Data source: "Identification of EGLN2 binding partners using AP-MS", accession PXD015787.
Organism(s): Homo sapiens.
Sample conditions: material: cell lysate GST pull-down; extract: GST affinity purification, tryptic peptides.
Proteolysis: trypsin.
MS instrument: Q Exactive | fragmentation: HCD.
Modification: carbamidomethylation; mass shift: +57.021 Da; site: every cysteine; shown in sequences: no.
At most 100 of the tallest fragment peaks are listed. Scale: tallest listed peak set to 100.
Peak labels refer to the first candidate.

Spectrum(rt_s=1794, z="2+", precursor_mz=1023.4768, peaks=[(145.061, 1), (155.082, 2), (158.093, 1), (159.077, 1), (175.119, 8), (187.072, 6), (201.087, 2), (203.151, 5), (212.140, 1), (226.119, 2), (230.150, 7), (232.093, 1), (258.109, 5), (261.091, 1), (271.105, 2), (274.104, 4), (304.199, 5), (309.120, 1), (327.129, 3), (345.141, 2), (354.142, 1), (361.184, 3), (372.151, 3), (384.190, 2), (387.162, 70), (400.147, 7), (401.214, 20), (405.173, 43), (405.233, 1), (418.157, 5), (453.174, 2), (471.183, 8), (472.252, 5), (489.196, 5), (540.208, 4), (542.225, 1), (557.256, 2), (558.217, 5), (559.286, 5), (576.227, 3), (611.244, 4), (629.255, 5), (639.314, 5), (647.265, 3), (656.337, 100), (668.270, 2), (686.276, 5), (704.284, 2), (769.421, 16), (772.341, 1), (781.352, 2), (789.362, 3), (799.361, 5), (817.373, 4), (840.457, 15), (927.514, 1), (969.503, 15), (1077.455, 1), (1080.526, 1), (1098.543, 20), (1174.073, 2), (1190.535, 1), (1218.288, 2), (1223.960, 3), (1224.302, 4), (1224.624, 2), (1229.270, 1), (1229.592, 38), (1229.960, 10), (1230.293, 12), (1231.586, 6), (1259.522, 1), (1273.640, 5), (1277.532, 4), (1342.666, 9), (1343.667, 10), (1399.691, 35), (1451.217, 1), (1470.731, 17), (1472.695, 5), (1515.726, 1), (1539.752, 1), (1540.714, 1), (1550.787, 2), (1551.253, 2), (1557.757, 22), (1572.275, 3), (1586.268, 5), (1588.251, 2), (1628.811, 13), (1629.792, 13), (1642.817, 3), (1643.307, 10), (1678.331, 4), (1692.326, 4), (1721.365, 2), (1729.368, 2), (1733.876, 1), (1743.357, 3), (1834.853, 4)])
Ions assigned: 145.061 b2, 158.093 y1-NH3, 159.077 int AS, 175.119 y1, 187.072 int GE, 201.087 int EA, 232.093 b3, 258.109 int GEA, 261.091 int ME, 271.105 b4-H2O, 274.104 int SGE, 345.141 int SGEA, 384.190 y3-NH3, 400.147 b5-H2O, 401.214 y3, 418.157 b5, 471.183 b6-H2O, 472.252 y4, 489.196 b6, 558.217 b7-H2O, 559.286 y5, 576.227 b7, 629.255 b8-H2O, 639.314 y6-NH3, 647.265 b8, 656.337 y6, 686.276 b9-H2O, 704.284 b9, 769.421 y7, 799.361 b10-H2O, 817.373 b10, 840.457 y8, 969.503 y9, 1077.455 b12, 1080.526 y10-H2O, 1098.543 y10, 1229.592 y11, 1259.522 b14-H2O, 1277.532 b14, 1342.666 y12, 1343.667 y12 13C, 1399.691 y13, 1470.731 y14, 1539.752 y15-H2O, 1557.757 y15, 1628.811 y16
Leading candidate: SGSGEASAGLMEEALPSAPER
Match confidence: 0.99
Mods: none; Error: +0.9 ppm; Share of listed intensity explained: 61%; Cleavages seen: 17 of 20